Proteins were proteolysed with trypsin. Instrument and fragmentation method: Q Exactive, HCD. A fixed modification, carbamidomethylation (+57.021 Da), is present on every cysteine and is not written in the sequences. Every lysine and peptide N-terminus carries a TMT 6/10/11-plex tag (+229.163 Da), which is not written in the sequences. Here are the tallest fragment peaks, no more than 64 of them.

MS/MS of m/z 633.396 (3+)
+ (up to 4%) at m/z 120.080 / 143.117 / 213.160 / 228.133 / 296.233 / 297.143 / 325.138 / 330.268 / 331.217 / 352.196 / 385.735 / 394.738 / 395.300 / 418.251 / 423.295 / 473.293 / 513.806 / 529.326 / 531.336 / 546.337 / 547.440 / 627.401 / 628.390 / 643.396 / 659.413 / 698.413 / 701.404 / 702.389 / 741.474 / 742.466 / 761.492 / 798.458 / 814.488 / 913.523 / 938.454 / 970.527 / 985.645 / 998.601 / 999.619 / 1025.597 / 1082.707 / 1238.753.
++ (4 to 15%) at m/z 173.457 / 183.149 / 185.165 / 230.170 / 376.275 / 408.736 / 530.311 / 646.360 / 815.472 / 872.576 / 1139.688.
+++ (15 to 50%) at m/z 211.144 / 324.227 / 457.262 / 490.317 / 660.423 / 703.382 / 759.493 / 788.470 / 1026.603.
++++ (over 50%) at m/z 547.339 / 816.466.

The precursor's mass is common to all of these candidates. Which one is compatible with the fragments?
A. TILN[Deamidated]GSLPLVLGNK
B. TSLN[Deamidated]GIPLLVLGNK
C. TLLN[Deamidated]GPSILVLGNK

B = TSLN[Deamidated]GIPLLVLGNK. How many b and y ions does each candidate match? 12 for A, 17 for B and 12 for C.

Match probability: 99%
What each peak is: b6 816.466; y3 547.339; b5 703.382; y4 660.423; b8 1026.603; int IP 211.144; a6 788.470; y5 759.493; y2 490.317; int IPL 324.227; int IP-CO 183.149; intact tag 230.170; y1 376.275; b4 646.360; b9 1139.688; y6 872.576; int LV-CO 185.165; y3-NH3 530.311; int PLLV 423.295; b7 913.523; b6-H2O 798.458; b3 531.336; int LV 213.160; a8 998.601; y4-NH3 643.396; y8 1082.707; b10 1238.753; y5-NH3 742.466; b1 331.217; y2-NH3 473.293; b2 418.251; y3-H2O 529.326